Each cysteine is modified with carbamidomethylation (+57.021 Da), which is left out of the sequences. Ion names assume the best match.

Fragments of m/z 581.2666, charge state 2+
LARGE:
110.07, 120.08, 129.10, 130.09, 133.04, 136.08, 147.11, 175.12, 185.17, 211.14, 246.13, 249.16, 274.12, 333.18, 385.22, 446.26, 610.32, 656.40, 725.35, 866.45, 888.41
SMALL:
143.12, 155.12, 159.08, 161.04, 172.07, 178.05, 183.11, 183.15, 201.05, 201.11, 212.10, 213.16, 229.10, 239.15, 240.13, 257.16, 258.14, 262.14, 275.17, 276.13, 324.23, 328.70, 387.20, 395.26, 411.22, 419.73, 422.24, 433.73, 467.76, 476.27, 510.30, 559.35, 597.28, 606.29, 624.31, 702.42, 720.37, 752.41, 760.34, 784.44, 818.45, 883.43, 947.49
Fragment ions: {"y1+": 147.11, "y2+": 275.17, "y3+": 422.24, "y5+": 610.32, "y6+": 725.35, "y7+": 888.41, "b2+": 274.12, "y1-H2O+": 129.10, "y1-NH3+": 130.09, "y2-H2O+": 257.16, "y2-NH3+": 258.14, "a1+": 133.04, "a2+": 246.13, "imm. F": 120.08, "imm. Y": 136.08}
Ranked matches:
* CIYDSTFQK: 99%
Modified residues: only the fixed ones; Calculated monoisotopic mass: 1160.5172 Da; Error: +1.2 ppm; Backbone bonds with an ion: 6 of 8; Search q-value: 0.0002; Residues whose order the peaks leave open: C1-I2, S5-T6

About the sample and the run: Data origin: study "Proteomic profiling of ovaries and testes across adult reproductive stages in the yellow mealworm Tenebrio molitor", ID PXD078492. Material from Tenebrio molitor was analysed. Gonad proteins digested to peptides; EASY-nLC 1200 with C18 trap and 15 cm analytical column, 120-min gradient, Q Exactive HF, data-dependent acquisition. Sample details: material: ovary; time: 1 days post-eclosion. Digestion of the proteins employed trypsin. Precursors were fragmented using HCD; instrument: Q Exactive HF.